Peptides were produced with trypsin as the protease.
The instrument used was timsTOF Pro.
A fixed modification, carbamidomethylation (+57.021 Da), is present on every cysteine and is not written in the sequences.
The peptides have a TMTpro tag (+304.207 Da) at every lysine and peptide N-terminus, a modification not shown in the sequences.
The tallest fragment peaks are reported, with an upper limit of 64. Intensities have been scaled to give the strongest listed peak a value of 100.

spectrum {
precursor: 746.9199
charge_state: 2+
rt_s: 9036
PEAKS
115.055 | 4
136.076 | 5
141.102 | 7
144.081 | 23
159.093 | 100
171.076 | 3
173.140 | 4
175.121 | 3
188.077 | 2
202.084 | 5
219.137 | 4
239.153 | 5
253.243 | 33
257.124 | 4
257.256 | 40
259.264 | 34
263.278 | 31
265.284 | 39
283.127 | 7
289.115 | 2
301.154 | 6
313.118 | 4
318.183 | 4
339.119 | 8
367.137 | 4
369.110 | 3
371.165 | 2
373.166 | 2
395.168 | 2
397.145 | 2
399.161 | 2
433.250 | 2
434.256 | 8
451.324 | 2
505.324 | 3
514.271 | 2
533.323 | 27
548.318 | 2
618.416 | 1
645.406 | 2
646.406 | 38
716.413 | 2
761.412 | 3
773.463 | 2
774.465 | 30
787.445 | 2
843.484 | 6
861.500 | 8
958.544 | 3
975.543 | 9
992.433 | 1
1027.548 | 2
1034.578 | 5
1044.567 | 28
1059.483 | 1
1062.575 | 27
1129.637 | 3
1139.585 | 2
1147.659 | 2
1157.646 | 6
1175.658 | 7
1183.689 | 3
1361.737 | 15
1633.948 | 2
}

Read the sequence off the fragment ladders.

The precursor at m/z 746.9199, charge 2+, has a neutral mass of 1491.825 Da.

Reading the b ions from the N-terminus, with a proton (1.007) as the start:
b1 434.256: +433.249 = E with the terminal +304.21
b2 533.323: +99.067 = V
b3 646.406: +113.083 = L/I
b4 774.465: +128.059 = Q
b5 861.500: +87.035 = S
b6 975.543: +114.043 = N
b7 1062.575: +87.032 = S
b8 1175.658: +113.083 = L/I
b9 1361.737: +186.079 = W
The last b ion falls 113.08 short of MH+ minus water, which corresponds to L/I

Result: EVIQSNSLWL, 1491.826 Da (calculated). These steps cannot tell L from I.

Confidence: 99%
Fragment ions: immonium W 159.093; b3 646.406; b4 774.465; b7-H2O 1044.567; b2 533.323; b7 1062.575; b9 1361.737; b6 975.543; b5 861.500; b1 434.256; b8 1175.658; b8-H2O 1157.646; b5-H2O 843.484; a7 1034.578; internal SN 202.084; y2 318.183; internal SNS 289.115; a8 1147.659; a3 618.416